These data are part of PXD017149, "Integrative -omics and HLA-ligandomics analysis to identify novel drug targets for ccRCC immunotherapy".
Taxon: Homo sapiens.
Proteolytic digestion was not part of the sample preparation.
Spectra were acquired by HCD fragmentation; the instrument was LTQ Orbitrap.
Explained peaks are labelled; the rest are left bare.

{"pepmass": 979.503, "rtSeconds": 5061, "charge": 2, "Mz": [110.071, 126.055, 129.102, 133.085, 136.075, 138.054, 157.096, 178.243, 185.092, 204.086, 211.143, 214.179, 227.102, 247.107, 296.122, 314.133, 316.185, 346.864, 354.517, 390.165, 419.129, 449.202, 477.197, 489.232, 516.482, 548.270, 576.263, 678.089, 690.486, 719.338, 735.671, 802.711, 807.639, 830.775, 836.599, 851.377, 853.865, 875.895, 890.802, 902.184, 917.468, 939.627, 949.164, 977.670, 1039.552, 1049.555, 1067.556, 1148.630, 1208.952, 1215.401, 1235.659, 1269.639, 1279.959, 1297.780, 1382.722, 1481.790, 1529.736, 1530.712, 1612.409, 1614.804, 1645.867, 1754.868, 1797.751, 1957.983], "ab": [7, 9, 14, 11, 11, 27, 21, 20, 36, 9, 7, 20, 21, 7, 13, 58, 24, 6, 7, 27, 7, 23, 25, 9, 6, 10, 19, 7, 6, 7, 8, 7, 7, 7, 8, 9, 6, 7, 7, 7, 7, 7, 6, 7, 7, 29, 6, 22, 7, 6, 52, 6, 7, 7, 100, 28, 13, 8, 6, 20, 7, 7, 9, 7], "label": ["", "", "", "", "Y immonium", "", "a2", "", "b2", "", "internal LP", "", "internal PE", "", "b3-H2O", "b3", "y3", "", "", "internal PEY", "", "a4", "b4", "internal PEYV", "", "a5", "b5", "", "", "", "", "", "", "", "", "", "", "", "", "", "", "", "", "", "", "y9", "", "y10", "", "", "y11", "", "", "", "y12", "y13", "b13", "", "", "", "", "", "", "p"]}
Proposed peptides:
1) SPEYVFSVSTFRELPSL (prob. 0.99)
PTMs: none
Formula: C91H136N20O28
Calculated mass: 1956.9833 Da
Explained intensity: 60%
Cleavages seen: 9 of 16
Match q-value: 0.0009
Protein: Collagen alpha-3(VI) chain (COL6A3, P12111)
Residues: 1384-1400
Protein's organism: Homo sapiens
Observed mass: 1956.991 Da